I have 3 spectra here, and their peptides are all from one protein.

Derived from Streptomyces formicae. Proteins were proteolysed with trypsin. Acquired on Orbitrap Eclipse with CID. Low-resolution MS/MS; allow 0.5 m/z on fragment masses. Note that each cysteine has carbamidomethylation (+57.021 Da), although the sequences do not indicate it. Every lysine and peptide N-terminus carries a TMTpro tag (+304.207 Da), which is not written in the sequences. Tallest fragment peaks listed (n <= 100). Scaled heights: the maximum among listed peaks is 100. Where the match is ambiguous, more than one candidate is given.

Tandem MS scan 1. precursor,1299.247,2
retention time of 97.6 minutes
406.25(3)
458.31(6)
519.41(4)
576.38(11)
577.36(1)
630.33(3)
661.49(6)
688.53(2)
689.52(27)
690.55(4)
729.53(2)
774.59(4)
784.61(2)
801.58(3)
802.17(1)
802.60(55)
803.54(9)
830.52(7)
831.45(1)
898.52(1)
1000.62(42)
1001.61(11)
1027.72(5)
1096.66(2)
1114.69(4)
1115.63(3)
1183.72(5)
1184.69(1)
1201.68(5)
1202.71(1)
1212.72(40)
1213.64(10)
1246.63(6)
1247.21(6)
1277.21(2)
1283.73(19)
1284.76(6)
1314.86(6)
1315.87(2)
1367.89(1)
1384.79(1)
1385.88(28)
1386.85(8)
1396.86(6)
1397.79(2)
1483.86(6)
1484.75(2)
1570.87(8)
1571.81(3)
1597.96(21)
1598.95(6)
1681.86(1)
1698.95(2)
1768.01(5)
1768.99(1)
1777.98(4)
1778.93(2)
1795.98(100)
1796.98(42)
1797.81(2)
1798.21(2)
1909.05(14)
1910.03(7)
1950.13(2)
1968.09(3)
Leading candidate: TLGLLPQSSIAPDGITVGDLVAR (confidence 99%)
Marked peaks: b1+ = 406.25 | y4+ = 458.31 | b2+ = 519.41 | b3+ = 576.38 | b3+ M+1 = 577.36 | y6+ = 630.33 | a4+ = 661.49 | b4+ = 689.52 | b4+ M+1 = 690.55 | y7+ = 729.53 | a5+ = 774.59 | b5-H2O+ = 784.61 | b5+ = 802.60 | b5+ M+1 = 803.54 | y8+ = 830.52 | y8+ M+1 = 831.45 | y10+ = 1000.62 | y10+ M+1 = 1001.61 | b7+ = 1027.72 | b8-H2O+ = 1096.66 | b8+ = 1114.69 | b9-H2O+ = 1183.72 | b9+ = 1201.68 | b9+ M+1 = 1202.71 | y12+ = 1212.72 | y12+ M+1 = 1213.64 | y13+ = 1283.73 | y13+ M+1 = 1284.76 | b10+ = 1314.86 | b10+ M+1 = 1315.87 | b11-H2O+ = 1367.89 | b11+ = 1385.88 | b11+ M+1 = 1386.85 | y14+ = 1396.86 | y14+ M+1 = 1397.79 | y15+ = 1483.86 | y15+ M+1 = 1484.75 | y16+ = 1570.87 | y16+ M+1 = 1571.81 | b13+ = 1597.96 | b13+ M+1 = 1598.95 | b15+ = 1768.01 | b15+ M+1 = 1768.99 | y18-H2O+ = 1777.98 | y18+ = 1795.98 | y18+ M+1 = 1796.98 | y19+ = 1909.05 | y19+ M+1 = 1910.03 | b17-H2O+ = 1950.13 | b17+ = 1968.09

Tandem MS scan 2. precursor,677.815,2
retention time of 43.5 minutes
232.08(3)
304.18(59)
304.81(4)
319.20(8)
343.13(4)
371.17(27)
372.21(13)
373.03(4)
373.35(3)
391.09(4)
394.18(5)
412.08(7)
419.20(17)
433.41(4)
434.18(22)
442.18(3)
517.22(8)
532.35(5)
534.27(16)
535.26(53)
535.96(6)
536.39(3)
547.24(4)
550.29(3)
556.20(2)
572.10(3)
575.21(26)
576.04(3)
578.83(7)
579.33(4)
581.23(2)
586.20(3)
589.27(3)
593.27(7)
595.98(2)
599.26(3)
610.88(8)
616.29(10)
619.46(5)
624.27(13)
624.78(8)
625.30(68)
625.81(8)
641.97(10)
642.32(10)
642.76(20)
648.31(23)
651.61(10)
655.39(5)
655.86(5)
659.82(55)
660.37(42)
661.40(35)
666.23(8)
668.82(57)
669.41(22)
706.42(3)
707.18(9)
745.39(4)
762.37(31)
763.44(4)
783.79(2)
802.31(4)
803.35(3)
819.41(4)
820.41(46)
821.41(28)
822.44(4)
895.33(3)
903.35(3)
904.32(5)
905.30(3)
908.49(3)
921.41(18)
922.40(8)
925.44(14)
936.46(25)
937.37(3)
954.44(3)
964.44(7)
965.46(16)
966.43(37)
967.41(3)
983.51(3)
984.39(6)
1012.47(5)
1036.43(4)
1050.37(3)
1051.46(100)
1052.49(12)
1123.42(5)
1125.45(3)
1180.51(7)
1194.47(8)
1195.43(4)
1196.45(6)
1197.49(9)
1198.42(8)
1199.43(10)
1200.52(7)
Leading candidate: QWSDDDER (confidence 99%)
Marked peaks: y2+ = 304.18 | y3+ = 419.20 | b1+ = 433.41 | y4-NH3+ = 517.22 | y4+ = 534.27 | b2+ = 619.46 | precursor-H2O++ = 668.82 | b3+ = 706.42 | y7-H2O+ = 904.32 | a5+ = 908.49 | b5+ = 936.46 | b5+ M+1 = 937.37 | b6+ = 1051.46 | b6+ M+1 = 1052.49 | b7+ = 1180.51

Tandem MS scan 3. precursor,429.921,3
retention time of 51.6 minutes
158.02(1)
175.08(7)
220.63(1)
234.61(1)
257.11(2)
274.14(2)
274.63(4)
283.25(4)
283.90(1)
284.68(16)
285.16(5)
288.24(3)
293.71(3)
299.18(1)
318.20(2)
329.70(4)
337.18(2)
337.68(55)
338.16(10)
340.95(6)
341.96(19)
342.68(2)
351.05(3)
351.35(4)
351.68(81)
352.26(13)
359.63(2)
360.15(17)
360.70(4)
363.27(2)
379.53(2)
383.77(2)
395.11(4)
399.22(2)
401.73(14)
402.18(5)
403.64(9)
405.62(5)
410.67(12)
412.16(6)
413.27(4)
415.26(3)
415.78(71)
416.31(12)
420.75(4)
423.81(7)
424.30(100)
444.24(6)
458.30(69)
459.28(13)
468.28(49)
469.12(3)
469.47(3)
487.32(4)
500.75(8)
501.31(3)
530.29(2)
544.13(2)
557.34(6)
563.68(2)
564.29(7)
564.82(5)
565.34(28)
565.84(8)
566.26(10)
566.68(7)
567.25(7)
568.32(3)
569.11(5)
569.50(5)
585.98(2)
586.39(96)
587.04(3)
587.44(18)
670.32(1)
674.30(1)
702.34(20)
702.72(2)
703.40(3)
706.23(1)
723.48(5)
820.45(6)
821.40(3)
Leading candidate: YPHQGLLR (confidence 99%)
Marked peaks: y1+ = 175.08 | y2+ = 288.24 | y5++ = 293.71 | b3++ = 351.68 | y7++ = 410.67 | b4++ = 415.78 | precursor-H2O+++ = 424.30 | b5++ = 444.24 | y4+ = 458.30 | y4+ M+1 = 459.28 | b1+ = 468.28 | b1+ M+1 = 469.12 | b6++ = 500.75 | b7++ = 557.34 | b2+ = 565.34 | y5+ = 586.39 | b3+ = 702.34 | y6+ = 723.48 | y7+ = 820.45 | y7+ M+1 = 821.40

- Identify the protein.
  ABC-type Fe3+-siderophore transport system, ATPase component (KY5_1686c, A0A291Q5I8).

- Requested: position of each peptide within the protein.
  TLGLLPQSSIAPDGITVGDLVAR (78-100), YPHQGLLR (103-110), QWSDDDER (111-118).

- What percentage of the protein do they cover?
  The peptides cover 39 of the 270 residues, i.e. 14%.